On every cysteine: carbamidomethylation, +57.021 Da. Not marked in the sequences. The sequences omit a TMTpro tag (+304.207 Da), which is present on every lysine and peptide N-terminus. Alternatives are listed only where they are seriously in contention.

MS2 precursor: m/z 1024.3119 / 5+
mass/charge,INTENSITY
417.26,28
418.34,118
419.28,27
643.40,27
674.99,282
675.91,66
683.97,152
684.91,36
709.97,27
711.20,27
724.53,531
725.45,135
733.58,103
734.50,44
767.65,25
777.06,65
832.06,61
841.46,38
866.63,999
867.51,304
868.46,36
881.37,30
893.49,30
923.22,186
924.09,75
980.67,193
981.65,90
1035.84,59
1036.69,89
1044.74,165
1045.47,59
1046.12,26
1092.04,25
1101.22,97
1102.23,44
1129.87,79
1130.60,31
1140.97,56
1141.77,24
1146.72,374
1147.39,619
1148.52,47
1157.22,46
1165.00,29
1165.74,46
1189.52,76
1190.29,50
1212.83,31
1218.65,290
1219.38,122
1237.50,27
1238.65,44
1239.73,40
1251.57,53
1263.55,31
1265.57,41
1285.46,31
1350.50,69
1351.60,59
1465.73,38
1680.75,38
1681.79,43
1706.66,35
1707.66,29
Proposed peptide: IPQSYEDQTVSQPEDQYSELFQIQDIPTDDIDLEPEKR
Reliability: 99%
Modified residues: only the fixed ones | Calculated monoisotopic mass: 5116.5174 Da | Mass error: +1.1 ppm | Matched intensity: 45% | From protein: DmX-like protein 2 (DMXL2, Q8TDJ6) | Position in protein: 1452-1489 | Stretches of unproven order: P2-Q3, S4-Y5, E6-Q8, S11-Q12, P13-L20, F21-Q22, P27-T28, D30-E34, P35-R38
Fragment assignments: y4++ at 417.26; b1 at 418.34; b1 13C at 419.28; b3 at 643.40; b9++ at 683.97; y9++ at 709.97; b10++ at 733.58; y10++ at 767.65; y12++ at 866.63; b5 at 893.49; y13++ at 923.22; y14++ at 980.67; y15++ at 1044.74; y16++ at 1101.22; y26+++ at 1146.72; y28+++ at 1218.65; y18++ at 1238.65; b8 at 1265.57; b10 at 1465.73; b12 at 1680.75; b12 13C at 1681.79

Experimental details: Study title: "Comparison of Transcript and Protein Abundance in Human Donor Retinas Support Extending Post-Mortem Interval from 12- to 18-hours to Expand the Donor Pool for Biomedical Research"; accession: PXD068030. Derived from Homo sapiens. Retina punches were lysed in SDS/TEAB by bead beating and sonication, then S-Trap trypsin digested and TMTpro 16-plex labelled. The mixture was split into 20 online high-pH fractions, then run on low-pH 140-min RP LC on an Orbitrap Eclipse with SPS-MS3. Sample details: material: retina (macular punch inferior to fovea); mixed in multiplex: post-mortem interval 12 h and 18 h, 7 donors; fraction: high pH fraction 21% acetonitrile. Digestion protease: trypsin. Note that the data were acquired on Orbitrap Eclipse with CID fragmentation. Fragments were measured at unit resolution, so match them within 0.5 m/z.